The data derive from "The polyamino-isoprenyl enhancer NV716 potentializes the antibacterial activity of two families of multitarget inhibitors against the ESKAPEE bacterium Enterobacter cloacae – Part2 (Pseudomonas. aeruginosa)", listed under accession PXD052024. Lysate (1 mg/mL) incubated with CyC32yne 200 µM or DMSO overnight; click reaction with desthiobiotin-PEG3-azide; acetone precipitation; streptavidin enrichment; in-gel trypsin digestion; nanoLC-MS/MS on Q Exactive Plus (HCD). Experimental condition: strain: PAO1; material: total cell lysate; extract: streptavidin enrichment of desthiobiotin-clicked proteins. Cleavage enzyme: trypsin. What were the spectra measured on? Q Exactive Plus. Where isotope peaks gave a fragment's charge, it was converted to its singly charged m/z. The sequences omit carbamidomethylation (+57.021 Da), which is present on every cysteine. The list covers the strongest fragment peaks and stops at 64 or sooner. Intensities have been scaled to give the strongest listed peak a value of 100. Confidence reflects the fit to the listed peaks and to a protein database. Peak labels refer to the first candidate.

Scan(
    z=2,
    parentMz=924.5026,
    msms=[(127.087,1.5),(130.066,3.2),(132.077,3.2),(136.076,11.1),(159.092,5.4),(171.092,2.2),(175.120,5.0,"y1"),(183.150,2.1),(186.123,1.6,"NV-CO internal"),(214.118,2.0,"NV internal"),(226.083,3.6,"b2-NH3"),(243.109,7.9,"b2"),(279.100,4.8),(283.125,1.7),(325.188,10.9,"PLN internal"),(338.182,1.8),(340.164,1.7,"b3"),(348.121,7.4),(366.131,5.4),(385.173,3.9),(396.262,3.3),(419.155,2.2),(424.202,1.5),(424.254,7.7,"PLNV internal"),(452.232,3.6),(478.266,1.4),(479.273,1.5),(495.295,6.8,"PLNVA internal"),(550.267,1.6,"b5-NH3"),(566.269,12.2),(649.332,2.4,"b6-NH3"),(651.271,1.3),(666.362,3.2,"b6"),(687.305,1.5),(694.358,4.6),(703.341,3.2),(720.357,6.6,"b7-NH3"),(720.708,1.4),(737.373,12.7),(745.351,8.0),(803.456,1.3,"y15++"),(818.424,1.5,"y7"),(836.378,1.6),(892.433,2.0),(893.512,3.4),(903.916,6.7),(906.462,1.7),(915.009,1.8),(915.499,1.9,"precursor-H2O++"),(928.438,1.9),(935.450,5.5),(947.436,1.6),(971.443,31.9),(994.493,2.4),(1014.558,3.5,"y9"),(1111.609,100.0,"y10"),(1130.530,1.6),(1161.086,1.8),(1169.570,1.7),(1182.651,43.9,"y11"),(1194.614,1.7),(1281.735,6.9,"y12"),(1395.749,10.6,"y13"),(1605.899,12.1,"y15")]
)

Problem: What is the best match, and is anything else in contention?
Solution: NQPLNVAPPVSSELNLR
Confidence: secure
Other possibilities: none found

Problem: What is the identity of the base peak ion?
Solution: m/z 1111.609 is identified as y10, representing the last 10 residues (PPVSSELNLR), charge 1+.

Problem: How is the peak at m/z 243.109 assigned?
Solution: The annotation at m/z 243.109 is b2, which stands for the first 2 residues (NQ), charge 1+.